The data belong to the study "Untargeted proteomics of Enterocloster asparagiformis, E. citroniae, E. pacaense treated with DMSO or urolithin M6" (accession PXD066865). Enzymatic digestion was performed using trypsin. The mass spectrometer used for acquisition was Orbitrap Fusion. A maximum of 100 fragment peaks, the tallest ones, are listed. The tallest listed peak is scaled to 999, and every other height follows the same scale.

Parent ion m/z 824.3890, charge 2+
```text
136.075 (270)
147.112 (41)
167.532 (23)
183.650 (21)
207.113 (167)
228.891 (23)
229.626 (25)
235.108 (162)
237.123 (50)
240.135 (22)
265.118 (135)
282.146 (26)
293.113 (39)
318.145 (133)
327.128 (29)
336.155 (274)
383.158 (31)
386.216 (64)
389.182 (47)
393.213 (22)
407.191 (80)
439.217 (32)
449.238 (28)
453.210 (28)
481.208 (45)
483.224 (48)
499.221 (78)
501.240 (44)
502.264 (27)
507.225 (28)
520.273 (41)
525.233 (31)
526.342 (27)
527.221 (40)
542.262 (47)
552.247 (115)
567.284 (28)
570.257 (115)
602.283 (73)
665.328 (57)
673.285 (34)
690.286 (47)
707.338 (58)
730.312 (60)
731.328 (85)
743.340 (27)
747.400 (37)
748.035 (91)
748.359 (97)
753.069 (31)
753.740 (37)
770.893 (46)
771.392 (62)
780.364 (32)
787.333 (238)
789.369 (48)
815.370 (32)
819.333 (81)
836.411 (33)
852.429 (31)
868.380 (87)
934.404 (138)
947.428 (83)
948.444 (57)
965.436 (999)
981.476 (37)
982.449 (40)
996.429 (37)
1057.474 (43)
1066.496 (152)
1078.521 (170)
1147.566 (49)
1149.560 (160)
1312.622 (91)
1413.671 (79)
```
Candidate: AYTYAIPHEYYEK
Match confidence: secure, 99%
PTMs: none
Molecular formula: C79H106N16O23
Monoisotopic mass: 1646.7617 Da
Precursor error: +1.1 ppm
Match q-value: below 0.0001
From protein: butyrate kinase (ackA, C0D054)
Location: 159-171
Measured neutral mass: 1646.763 Da
Stretches of unproven order: A1-Y2, Y11-E12
Fragment ions: 136.075 immonium Y, 147.112 y1+, 207.113 a2+, 235.108 b2+, 237.123 internal YT-CO, 265.118 internal YT, 293.113 internal EY, 318.145 b3-H2O+, 336.155 b3+, 439.217 y3+, 449.238 internal TYAI, 481.208 b4-H2O+, 483.224 y7++, 499.221 b4+, 542.262 a5+, 552.247 b5-H2O+, 570.257 b5+, 602.283 y4+, 665.328 b6-H2O+, 690.286 internal PHEYY, 707.338 y11++, 731.328 y5+, 780.364 y12-NH3++, 819.333 internal PHEYYE, 868.380 y6+, 947.428 y7-H2O+, 965.436 y7+, 1078.521 y8+, 1149.560 y9+, 1312.622 y10+, 1413.671 y11+